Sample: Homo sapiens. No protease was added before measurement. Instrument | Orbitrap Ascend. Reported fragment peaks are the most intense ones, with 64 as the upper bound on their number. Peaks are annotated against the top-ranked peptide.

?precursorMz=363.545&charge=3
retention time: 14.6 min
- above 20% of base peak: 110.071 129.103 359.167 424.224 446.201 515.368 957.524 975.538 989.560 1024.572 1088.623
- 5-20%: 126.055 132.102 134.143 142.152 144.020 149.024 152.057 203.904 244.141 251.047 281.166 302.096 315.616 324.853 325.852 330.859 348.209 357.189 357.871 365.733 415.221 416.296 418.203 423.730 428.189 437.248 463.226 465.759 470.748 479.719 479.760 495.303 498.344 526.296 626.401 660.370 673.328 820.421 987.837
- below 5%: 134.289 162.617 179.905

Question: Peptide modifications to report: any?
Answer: No, none.

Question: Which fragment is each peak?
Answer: 132.102 (y1 +L) | 416.296 (y3 +RK) | 515.368 (y4 +V) | 365.733 (y6 2+ +SQ) | 244.141 (b2 +RS) | 359.167 (b3 +D) | 446.201 (b4 +S) | 673.328 (b6 +QV) | 415.221 (b7 2+ +R) | 957.524 (b8 +K) | 498.344 (y4-NH3) | 626.401 (y5-NH3) | 428.189 (b4-H2O) | 470.748 (b8-NH3 2+) | 418.203 (a4) | 357.871 (prec-NH3 3+) | 1088.623 (prec)

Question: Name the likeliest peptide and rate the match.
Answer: RSDSQVRKL, confident, 99%

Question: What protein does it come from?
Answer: Peroxynitrite isomerase THAP4 (THAP4, Q8WY91), residues 382 to 390.

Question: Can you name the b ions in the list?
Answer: b2, b3, b4, b6, b7 and b8.

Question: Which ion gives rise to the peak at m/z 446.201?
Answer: Ion b4 is the peak at m/z 446.201: the first 4 residues (RSDS), charge 1+.

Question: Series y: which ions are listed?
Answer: y1, y3, y4 and y6.